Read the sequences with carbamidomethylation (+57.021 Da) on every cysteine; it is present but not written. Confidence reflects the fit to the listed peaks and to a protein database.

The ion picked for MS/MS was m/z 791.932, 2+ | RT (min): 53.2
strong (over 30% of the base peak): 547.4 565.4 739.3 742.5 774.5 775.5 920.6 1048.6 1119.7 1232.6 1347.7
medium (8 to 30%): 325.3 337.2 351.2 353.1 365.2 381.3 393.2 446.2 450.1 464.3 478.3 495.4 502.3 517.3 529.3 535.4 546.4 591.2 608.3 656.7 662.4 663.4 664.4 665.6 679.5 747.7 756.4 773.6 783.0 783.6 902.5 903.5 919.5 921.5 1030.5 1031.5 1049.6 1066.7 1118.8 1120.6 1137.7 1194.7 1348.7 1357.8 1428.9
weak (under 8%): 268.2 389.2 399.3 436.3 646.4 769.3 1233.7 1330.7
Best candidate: VK[Label:13C(6)15N(2)]DLAQQQFAGYAK[Label:13C(6)15N(2)] (99%)
Elemental formula: C59[13C]12H111N15[15N]4O21
Monoisotopic mass: 1581.8486 Da
Intensity explained: 60%
Backbone bonds with an ion: 12 of 13
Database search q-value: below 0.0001
Peak assignments: 389.2 = y3, 446.2 = y4, 664.4 = y6, 920.6 = y8, 1048.6 = y9, 1119.7 = y10, 1232.6 = y11, 1347.7 = y12, 742.5 = y13(2+), 351.2 = b3, 464.3 = b4, 535.4 = b5, 919.5 = b8, 1066.7 = b9, 1137.7 = b10, 1194.7 = b11, 1357.8 = b12, 679.5 = b12(2+), 1428.9 = b13, 903.5 = y8-NH3, 1031.5 = y9-NH3, 1330.7 = y12-NH3, 773.6 = b7-H2O, 774.5 = b7-NH3, 436.3 = a4, 517.3 = y5 or b5-H2O, 902.5 = b8-NH3 or y8-H2O, 783.0 = precursor-H2O(2+), 775.5 = b7-NH3 13C, 921.5 = y8 13C, 1233.7 = y11 13C, 1348.7 = y12 13C

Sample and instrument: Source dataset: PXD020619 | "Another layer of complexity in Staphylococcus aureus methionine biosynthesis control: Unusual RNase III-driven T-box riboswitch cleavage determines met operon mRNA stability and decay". Sampled organism(s): Staphylococcus aureus subsp. aureus str. Newman. Proteolytic enzyme: trypsin. Frag. method: CID. Fragment masses are of low resolution, good to about 0.5 m/z.